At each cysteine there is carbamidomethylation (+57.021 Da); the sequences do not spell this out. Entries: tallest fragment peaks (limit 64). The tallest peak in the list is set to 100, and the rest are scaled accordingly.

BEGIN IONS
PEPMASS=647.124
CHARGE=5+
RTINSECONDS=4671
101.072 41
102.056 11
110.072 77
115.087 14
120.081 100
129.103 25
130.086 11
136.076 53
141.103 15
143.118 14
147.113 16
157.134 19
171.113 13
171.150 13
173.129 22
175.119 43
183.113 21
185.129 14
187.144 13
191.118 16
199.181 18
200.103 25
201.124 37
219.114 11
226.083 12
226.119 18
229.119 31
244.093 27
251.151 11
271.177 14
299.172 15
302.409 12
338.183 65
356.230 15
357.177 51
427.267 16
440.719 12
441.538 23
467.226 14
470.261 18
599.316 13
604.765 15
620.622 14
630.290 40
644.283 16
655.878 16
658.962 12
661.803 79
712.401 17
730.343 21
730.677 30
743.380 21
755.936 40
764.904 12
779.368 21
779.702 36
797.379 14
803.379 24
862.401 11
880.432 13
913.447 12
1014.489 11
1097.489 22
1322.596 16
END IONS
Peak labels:
175.119,y1
338.183,y2
467.226,y3
630.290,y4
743.380,y5
880.432,y6
440.719,y6++
1097.489,y8
1322.596,y10
661.803,y10++
441.538,y10+++
797.379,y13++
620.622,y15+++
658.962,y16+++
730.343,y18+++
779.368,y19+++
229.119,b2
357.177,b3
470.261,b4
712.401,b5
604.765,y9-NH3++
201.124,a2
143.118,int. GL-CO
157.134,int. LA-CO
171.113,int. GL
185.129,int. LA
191.118,int. AF-CO
219.114,int. AF
226.119,int. PQ
244.093,int. DQ
251.151,int. HI
356.230,int. LK(+114.04)
427.267,int. K(+114.04)LA
599.316,int. DQLK(+114.04)
101.072,Q immonium
102.056,E immonium
110.072,H immonium
120.081,F immonium
136.076,Y immonium
730.677,y18+++ M+1
779.702,y19+++ M+1
Possible identities:
1) LDQLK(+114.04)LAFTLDHETGLPQGCHIYEYR (prob. 0.99)
Mods: a diglycine remnant of ubiquitin on K5
Molecular formula: C144H219N39O44S
Monoisotopic mass: 3230.5819 Da
Measured neutral mass: 3230.584 Da

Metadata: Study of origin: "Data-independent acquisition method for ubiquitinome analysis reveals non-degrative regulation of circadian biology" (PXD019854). Organism(s): Homo sapiens. Conditions of this sample: strain: U2OS; material: cells; treatment: MG132 (proteasome inhibitor); dose: 10 µM; time: 4 h; medium: DMEM with 10% fetal bovine serum; extract: diGly (K-ε-GG) antibody enrichment; fraction: pool P1. The enzyme used for digestion was trypsin. Which instrument and fragmentation? Q Exactive and HCD.